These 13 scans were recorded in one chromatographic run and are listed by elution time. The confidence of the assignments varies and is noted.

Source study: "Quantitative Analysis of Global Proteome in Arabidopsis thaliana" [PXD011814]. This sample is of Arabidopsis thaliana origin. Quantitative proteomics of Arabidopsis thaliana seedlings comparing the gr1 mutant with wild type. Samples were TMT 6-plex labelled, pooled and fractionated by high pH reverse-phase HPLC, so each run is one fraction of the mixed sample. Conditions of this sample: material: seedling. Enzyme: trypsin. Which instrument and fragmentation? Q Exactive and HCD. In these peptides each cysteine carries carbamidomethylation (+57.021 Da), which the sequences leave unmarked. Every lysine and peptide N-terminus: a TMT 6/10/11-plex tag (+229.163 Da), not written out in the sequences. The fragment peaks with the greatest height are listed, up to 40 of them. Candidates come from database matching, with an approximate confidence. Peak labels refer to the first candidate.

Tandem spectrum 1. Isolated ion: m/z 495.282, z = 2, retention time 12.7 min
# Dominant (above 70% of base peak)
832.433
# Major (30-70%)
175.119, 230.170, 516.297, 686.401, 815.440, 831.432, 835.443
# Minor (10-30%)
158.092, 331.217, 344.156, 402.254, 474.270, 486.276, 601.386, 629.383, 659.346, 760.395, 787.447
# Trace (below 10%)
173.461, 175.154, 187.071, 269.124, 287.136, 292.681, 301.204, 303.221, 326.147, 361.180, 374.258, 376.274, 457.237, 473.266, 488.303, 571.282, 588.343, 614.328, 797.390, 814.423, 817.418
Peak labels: 516.297 [b3], 175.119 [y1], 815.440 [b6], 686.401 [b5], 230.170 [intact tag], 629.383 [b4], 659.346 [y6], 787.447 [a6], 486.276 [prec-18^2], 402.254 [b2], 158.092 [y1-17], 601.386 [a4], 331.217 [b1], 474.270 [y4], 344.156 [y3-17], 187.071 [int. GE], 488.303 [a3], 287.136 [y2-17], 571.282 [y5-17], 361.180 [y3], 374.258 [a2], 457.237 [y4-17], 303.221 [a1]
Suggested sequence: TANIGER (prob. 99%)
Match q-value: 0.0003

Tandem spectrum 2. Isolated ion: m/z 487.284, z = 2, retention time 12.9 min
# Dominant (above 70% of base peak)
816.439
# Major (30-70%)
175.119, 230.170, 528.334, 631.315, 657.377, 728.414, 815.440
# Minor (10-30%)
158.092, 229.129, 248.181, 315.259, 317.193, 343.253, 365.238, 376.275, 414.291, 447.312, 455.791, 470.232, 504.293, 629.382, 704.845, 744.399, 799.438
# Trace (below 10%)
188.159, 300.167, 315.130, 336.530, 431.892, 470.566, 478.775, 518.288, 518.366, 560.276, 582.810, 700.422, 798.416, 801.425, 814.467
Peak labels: 657.377 [b4], 175.119 [y1], 230.170 [intact tag], 728.414 [b5], 631.315 [y6], 317.193 [y3], 343.253 [b1], 158.092 [y1-17], 629.382 [a4], 315.259 [a1], 414.291 [b2], 229.129 [y2-17], 700.422 [a5], 560.276 [y5], 300.167 [y3-17], 315.130 [int. AQD], 478.775 [prec-17^2]
Suggested sequence: IAQDAAR (prob. 50%) or IANEAAR (prob. 25%)
More than one peptide fits the precursor and some of the fragments.

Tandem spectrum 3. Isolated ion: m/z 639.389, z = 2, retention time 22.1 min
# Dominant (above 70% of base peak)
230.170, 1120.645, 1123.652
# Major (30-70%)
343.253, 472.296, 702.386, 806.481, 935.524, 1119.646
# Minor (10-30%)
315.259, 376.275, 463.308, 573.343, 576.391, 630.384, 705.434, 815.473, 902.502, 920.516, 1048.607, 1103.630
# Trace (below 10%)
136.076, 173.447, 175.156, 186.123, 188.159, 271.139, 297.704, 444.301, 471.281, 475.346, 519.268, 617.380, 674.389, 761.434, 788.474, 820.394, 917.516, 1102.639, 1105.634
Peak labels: 230.170 [intact tag], 935.524 [y6], 702.386 [b4], 806.481 [y5], 343.253 [b1], 472.296 [b2], 463.308 [y2], 815.473 [b5], 376.275 [y1], 576.391 [y3], 315.259 [a1], 630.384 [prec-18^2], 705.434 [y4], 902.502 [b6], 573.343 [b3], 444.301 [a2], 917.516 [y6-18], 674.389 [a4], 788.474 [y5-18]
Suggested sequence: IETELSK (prob. 95%)
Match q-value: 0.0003

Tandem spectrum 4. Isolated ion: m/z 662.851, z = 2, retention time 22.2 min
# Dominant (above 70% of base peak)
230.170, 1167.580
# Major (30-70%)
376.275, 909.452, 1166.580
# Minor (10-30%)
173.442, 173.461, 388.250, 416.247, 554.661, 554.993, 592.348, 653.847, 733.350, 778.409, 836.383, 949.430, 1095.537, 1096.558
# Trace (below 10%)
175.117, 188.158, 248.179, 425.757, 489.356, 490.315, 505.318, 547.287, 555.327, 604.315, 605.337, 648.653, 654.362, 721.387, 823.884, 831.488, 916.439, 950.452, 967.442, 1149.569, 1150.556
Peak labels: 230.170 [intact tag], 909.452 [y6], 376.275 [y1], 416.247 [b1], 778.409 [y5], 733.350 [b4], 949.430 [b6], 592.348 [y3], 653.847 [prec-18^2], 388.250 [a1], 547.287 [b2], 721.387 [y4], 604.315 [b3], 505.318 [y2]
Suggested sequence: WMGESEK (prob. 99%)
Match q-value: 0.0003

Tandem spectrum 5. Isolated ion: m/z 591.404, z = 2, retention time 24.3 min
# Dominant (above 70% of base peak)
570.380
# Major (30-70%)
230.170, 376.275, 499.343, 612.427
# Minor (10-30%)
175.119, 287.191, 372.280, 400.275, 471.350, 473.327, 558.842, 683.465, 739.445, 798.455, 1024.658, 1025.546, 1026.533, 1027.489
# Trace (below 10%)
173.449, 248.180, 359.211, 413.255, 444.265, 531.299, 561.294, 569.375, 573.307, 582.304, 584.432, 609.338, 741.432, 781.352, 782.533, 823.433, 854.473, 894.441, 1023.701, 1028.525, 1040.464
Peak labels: 570.380 [y3], 612.427 [b4], 499.343 [b3], 376.275 [y1], 230.170 [intact tag], 400.275 [b2], 473.327 [y2], 683.465 [y4], 372.280 [a2], 287.191 [b1], 471.350 [a3], 584.432 [a4], 782.533 [y5]
Suggested sequence: GLVLPPK (prob. 99%)
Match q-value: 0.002
Probable second peptide in the scan: VDSPLGPLR [z=2] - 175.119 [y1], 444.265 [b2], 531.299 [b3], 739.445 [y7], 741.432 [b5], 798.455 [b6], 854.473 [y8]

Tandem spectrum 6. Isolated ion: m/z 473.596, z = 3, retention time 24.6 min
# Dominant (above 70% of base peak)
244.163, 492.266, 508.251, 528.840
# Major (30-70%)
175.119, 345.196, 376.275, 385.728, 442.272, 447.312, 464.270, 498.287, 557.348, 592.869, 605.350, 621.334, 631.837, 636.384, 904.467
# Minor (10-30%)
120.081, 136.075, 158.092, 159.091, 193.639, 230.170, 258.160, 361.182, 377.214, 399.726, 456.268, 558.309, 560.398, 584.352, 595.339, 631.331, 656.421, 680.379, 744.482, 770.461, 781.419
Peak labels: 508.251 [y4], 621.334 [y5], 498.287 [b2-17], 175.119 [y1], 904.467 [y7], 361.182 [y3], 193.639 [b1^2], 159.091 [Imm-W], 781.419 [b4-17], 230.170 [intact tag], 558.309 [b7^2], 258.160 [b2^2], 456.268 [b5^2], 595.339 [b3-17], 120.081 [Imm-F], 399.726 [b4^2], 158.092 [y1-17]
Suggested sequence: REPWLFGER (prob. 99%)
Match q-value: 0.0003

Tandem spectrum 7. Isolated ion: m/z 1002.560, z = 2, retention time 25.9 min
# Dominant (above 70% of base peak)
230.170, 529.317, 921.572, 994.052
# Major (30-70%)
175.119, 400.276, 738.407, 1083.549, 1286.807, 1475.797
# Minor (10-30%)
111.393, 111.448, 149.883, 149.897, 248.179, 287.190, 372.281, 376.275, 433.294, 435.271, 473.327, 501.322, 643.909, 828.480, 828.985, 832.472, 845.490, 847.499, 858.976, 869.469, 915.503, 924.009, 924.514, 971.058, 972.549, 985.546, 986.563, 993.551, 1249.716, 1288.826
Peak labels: 529.317 [b3], 994.052 [prec-17^2], 921.572 [y5], 230.170 [intact tag], 1475.797 [y10], 1083.549 [b8], 738.407 [y10^2], 400.276 [b2], 175.119 [y1], 287.190 [b1], 501.322 [a3], 993.551 [prec-18^2], 372.281 [a2], 435.271 [y3], 915.503 [b12^2], 1249.716 [y8]
Suggested sequence: GLEPENVDKEFLR (prob. 99%)
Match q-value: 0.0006

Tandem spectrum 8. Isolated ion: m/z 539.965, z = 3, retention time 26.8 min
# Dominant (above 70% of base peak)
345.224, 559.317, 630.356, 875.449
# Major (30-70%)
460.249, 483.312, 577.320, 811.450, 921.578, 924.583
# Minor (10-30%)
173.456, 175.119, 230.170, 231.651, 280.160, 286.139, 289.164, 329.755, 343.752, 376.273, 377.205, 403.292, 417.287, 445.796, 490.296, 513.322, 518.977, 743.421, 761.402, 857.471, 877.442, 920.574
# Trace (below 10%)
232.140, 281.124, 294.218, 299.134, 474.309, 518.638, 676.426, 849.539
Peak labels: 630.356 [y6], 875.449 [b6], 345.224 [y3], 559.317 [y5], 577.320 [b3], 811.450 [b6-64], 460.249 [y4], 230.170 [intact tag], 513.322 [b3-64], 175.119 [y1], 490.296 [b2], 761.402 [b5], 377.205 [b1], 280.160 [y5^2], 857.471 [y8], 286.139 [int. AVD], 299.134 [int. PSN], 281.124 [int. PSN-18], 232.140 [y2]
Suggested sequence: M[+15.9949]ISPSNIAVDIGR (prob. 99%)
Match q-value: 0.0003

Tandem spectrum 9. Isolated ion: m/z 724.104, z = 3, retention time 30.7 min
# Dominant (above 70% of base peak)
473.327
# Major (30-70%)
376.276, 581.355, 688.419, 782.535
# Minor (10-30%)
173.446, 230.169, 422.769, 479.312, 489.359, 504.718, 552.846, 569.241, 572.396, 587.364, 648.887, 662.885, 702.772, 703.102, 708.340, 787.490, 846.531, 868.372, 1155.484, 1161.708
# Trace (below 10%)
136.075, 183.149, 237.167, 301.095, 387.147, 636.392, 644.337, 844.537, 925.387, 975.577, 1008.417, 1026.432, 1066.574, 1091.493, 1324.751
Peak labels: 581.355 [b7^2], 376.276 [y1], 782.535 [y5-64], 662.885 [b8^2], 230.169 [intact tag], 703.102 [prec-64^3 iso1], 572.396 [y3-64], 479.312 [b5^2], 489.359 [y2], 422.769 [b4^2], 1161.708 [b7], 846.531 [y5], 552.846 [b6^2], 702.772 [prec-64^3], 136.075 [Imm-Y], 1324.751 [b8], 636.392 [y3], 844.537 [b4]
Suggested sequence: KAGELFGYPLM[+15.9949]IK (prob. 99%)
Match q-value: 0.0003

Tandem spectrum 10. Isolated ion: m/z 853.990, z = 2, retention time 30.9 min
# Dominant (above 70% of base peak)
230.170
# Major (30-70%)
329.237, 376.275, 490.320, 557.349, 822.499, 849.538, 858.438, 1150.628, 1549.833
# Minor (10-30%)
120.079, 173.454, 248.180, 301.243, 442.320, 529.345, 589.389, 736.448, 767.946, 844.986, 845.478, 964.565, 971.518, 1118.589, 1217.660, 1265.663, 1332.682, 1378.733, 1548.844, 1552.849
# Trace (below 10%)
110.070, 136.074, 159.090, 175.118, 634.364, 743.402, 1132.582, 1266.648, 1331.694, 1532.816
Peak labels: 230.170 [intact tag], 557.349 [b3], 858.438 [b6], 329.237 [b1], 1150.628 [y8], 376.275 [y1], 490.320 [y2], 849.538 [y5], 301.243 [a1], 1118.589 [b8], 971.518 [b7], 1378.733 [y10], 845.478 [prec-17^2], 1265.663 [y9], 844.986 [prec-18^2], 589.389 [y3], 442.320 [b2], 964.565 [y6], 529.345 [a3], 1217.660 [b9], 736.448 [y4], 120.079 [Imm-F], 743.402 [b5], 1331.694 [b10]
Suggested sequence: VIDGEDLFVNK (prob. 99%)
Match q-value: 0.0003

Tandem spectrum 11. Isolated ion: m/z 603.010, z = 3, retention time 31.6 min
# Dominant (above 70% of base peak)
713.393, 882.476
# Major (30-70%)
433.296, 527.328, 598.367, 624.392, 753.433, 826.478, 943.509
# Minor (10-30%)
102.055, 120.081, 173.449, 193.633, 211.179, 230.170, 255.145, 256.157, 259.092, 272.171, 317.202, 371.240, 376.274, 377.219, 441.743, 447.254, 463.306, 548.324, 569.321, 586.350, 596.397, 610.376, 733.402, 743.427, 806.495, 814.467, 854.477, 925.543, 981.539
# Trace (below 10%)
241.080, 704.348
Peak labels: 882.476 [b6], 713.393 [y7], 826.478 [y8], 624.392 [b4], 598.367 [y6], 753.433 [b5], 527.328 [y5], 981.539 [b7], 272.171 [y2], 259.092 [int. EE], 230.170 [intact tag], 102.055 [Imm-E], 317.202 [b1], 371.240 [y3], 255.145 [y2-17], 925.543 [y9], 854.477 [a6], 596.397 [a4], 241.080 [int. EE-18]
Suggested sequence: SPPIEEVIDAGVVPR (prob. 99%)
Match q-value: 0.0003

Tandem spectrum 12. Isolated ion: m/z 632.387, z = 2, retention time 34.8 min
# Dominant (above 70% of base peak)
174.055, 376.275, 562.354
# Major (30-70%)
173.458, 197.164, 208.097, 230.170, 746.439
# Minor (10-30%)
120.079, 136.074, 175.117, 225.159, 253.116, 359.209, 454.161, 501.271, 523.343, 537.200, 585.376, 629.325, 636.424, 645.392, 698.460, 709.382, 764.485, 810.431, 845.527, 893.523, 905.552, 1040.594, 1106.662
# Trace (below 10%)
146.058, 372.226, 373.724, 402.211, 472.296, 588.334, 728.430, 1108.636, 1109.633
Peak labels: 230.170 [intact tag], 120.079 [Imm-F], 175.117 [y1], 905.552 [y7], 698.460 [b4], 359.209 [b1], 585.376 [b3], 845.527 [b5], 402.211 [y3-17], 472.296 [b2]
Suggested sequence: ELIIFPFR (prob. 90%)
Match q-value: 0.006

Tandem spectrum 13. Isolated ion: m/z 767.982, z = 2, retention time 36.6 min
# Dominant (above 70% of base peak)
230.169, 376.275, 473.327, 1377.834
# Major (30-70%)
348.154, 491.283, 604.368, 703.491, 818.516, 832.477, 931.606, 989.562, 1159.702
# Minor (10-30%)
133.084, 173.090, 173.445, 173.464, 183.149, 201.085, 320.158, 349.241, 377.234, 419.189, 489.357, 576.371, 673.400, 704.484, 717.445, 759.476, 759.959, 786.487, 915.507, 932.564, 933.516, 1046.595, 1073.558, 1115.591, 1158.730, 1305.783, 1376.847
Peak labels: 230.169 [intact tag], 376.275 [y1], 832.477 [b5], 703.491 [y4], 491.283 [b2], 931.606 [y6], 1159.702 [b8], 818.516 [y5], 604.368 [b3], 377.234 [b1], 933.516 [b6], 759.476 [prec-17^2], 717.445 [b4], 489.357 [y2], 1158.730 [y8], 1046.595 [b7], 576.371 [a3], 915.507 [b6-18], 349.241 [a1]
Suggested sequence: FNLLDTLLK (prob. 99%)
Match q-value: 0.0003